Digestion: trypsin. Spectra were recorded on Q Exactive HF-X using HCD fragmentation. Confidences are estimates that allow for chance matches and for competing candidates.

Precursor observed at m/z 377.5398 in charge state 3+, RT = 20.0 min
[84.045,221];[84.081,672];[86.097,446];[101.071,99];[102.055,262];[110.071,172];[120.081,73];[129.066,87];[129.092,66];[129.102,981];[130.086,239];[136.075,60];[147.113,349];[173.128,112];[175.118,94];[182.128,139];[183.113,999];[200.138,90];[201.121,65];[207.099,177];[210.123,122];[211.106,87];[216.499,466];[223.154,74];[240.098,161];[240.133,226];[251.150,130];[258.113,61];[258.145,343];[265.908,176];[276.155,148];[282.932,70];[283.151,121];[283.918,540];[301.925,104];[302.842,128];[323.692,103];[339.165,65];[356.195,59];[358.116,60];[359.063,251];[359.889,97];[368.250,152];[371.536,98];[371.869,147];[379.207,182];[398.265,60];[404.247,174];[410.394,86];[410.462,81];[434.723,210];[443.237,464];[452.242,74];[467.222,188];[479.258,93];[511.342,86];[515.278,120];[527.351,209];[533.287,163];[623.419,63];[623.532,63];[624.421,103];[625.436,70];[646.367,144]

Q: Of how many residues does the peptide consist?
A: The peptide has 9 residues.

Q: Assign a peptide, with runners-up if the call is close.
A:
  QVEQLEKEK [almost certain, 99%]

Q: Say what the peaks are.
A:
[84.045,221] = imm(E-18);[84.081,672] = imm(K-17);[86.097,446] = imm(L/I);[101.071,99] = a1;[102.055,262] = imm(E);[110.071,172] = none;[120.081,73] = none;[129.066,87] = none;[129.092,66] = none;[129.102,981] = y1-18;[130.086,239] = y1-17;[136.075,60] = none;[147.113,349] = y1;[173.128,112] = none;[175.118,94] = none;[182.128,139] = none;[183.113,999] = none;[200.138,90] = a2;[201.121,65] = none;[207.099,177] = none;[210.123,122] = b2-18;[211.106,87] = b2-17;[216.499,466] = none;[223.154,74] = none;[240.098,161] = none;[240.133,226] = none;[251.150,130] = none;[258.113,61] = none;[258.145,343] = y2-18;[265.908,176] = none;[276.155,148] = y2;[282.932,70] = none;[283.151,121] = none;[283.918,540] = none;[301.925,104] = none;[302.842,128] = none;[323.692,103] = y5^2+;[339.165,65] = b3-18;[356.195,59] = none;[358.116,60] = none;[359.063,251] = none;[359.889,97] = none;[368.250,152] = none;[371.536,98] = precursor-18^3+;[371.869,147] = precursor-17^3+;[379.207,182] = y6-17^2+;[398.265,60] = none;[404.247,174] = y3;[410.394,86] = none;[410.462,81] = none;[434.723,210] = none;[443.237,464] = y7-18^2+;[452.242,74] = y7^2+;[467.222,188] = b4-18;[479.258,93] = none;[511.342,86] = none;[515.278,120] = y4-18;[527.351,209] = none;[533.287,163] = y4;[623.419,63] = none;[623.532,63] = none;[624.421,103] = none;[625.436,70] = none;[646.367,144] = y5